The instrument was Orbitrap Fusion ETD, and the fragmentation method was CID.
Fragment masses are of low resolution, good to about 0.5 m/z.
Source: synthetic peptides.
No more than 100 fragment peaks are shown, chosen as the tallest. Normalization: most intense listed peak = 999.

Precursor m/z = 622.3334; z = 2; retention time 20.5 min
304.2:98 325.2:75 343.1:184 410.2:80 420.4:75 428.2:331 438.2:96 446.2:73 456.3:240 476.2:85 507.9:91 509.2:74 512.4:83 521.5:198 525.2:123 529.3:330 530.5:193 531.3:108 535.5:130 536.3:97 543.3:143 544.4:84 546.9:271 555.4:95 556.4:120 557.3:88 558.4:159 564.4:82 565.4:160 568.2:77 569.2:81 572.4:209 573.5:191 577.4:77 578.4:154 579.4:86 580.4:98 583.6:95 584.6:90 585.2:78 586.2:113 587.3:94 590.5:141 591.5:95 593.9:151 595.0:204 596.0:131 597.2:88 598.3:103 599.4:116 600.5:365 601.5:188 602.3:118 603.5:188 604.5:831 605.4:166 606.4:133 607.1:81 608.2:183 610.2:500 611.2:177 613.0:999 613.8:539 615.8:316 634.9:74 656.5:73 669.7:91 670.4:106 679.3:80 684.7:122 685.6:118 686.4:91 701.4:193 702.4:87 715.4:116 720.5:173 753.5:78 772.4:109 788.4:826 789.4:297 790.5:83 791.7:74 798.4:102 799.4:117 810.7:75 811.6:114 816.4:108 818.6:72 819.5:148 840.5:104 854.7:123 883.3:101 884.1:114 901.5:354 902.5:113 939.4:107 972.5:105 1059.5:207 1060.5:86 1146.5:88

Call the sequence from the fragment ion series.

Precursor m/z 622.3334, charge 2+, neutral mass 1242.652 Da.

Take water plus a proton (19.018) as the start and read the y series from the C-terminus:
y(n) 428.2: +409.2 = an unread stretch
y(n) 529.3: +101.1 = T
y(n) 600.5: +71.2 = A
y(n) 701.4: +100.9 = T
y(n) 788.4: +87.0 = S
y(n) 901.5: +113.1 = L/I
y(n) 972.5: +71.0 = A
y(n) 1059.5: +87.0 = S
y(n) 1146.5: +87.0 = S
Taking the last y ion from MH+ leaves 97.2 = P

Start at 1.007 (a proton) and follow the b series from the N-terminus:
b(n) 343.1: +342.1 = a gap consistent with R + W
b(n) 456.3: +113.2 = L/I
b(n) 543.3: +87.0 = S
b(n) 715.4: +172.1 = a gap consistent with A + T, or D + G
b(n) 816.4: +101.0 = T
Step from the last b ion to MH+ less water: 409.2 = an unread stretch

These singly charged ions give only part of the sequence: PSSALSTAT[409.2 Da]. L = Leu or Ile.

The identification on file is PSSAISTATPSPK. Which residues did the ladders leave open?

PSPK accounts for the 409.2 gap (calc. 409.233).
Peptide mass: 1242.646 Da (calculated).

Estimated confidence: very strong, 99%
Explained peaks:
428.2,y4
529.3,y5 +T
600.5,y6 +A
701.4,y7 +T
788.4,y8 +S
901.5,y9 +I
972.5,y10 +A
1059.5,y11 +S
1146.5,y12 +S
343.1,b4
456.3,b5 +I
543.3,b6 +S
715.4,b8 +TA
816.4,b9 +T
410.2,y4-H2O
325.2,b4-H2O
438.2,b5-H2O
525.2,b6-H2O
798.4,b9-H2O
613.0,prec-H2O^2+
601.5,y6 isotope
702.4,y7 isotope
789.4,y8 isotope
902.5,y9 isotope
1060.5,y11 isotope